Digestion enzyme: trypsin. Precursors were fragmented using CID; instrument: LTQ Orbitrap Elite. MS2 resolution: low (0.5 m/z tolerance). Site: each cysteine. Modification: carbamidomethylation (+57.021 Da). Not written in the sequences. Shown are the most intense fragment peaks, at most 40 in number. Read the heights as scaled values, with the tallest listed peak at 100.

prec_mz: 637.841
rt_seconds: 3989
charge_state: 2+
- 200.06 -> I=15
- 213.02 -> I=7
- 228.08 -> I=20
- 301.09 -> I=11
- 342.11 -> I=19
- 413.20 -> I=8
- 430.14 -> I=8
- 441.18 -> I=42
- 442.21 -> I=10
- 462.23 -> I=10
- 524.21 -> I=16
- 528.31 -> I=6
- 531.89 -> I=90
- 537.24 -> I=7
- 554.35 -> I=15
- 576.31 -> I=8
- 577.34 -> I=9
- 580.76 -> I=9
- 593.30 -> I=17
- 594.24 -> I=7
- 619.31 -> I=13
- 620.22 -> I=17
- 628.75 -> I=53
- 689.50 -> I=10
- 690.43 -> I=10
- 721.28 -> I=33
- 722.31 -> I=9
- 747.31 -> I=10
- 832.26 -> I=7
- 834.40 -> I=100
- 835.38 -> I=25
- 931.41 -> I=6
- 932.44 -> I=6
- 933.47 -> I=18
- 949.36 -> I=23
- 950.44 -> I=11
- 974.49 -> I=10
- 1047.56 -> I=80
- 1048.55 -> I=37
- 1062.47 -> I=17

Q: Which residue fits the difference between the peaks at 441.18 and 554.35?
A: Gap 113.17: leucine or isoleucine (L/I), residue mass 113.08.

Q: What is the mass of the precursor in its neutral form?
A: 1273.667 Da, calculated as (m/z − 1.00728) × 2.

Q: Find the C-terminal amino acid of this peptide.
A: Lysine, K.

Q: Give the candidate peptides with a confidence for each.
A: NINVIQYEGPK
Est. probability: 99%

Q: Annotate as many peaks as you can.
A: y3 = 301.09, y4 = 430.14, y5 = 593.30, y6 = 721.28, y7 = 834.40, y8 = 933.47, y9 = 1047.56, y9(2+) = 524.21, y10(2+) = 580.76, b2 = 228.08, b3 = 342.11, b4 = 441.18, b5 = 554.35, b8 = 974.49, y5-NH3 = 576.31, b5-NH3 = 537.24, a2 = 200.06, prec-H2O(2+) = 628.75, b4 isotope = 442.21, y5 isotope = 594.24, y6 isotope = 722.31, y7 isotope = 835.38, y9 isotope = 1048.55

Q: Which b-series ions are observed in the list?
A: b2, b3, b4, b5 and b8.

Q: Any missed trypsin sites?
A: No site was missed.

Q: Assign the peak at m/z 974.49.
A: m/z 974.49 corresponds to b8, i.e. the first 8 residues (NINVIQYE), charge 1+.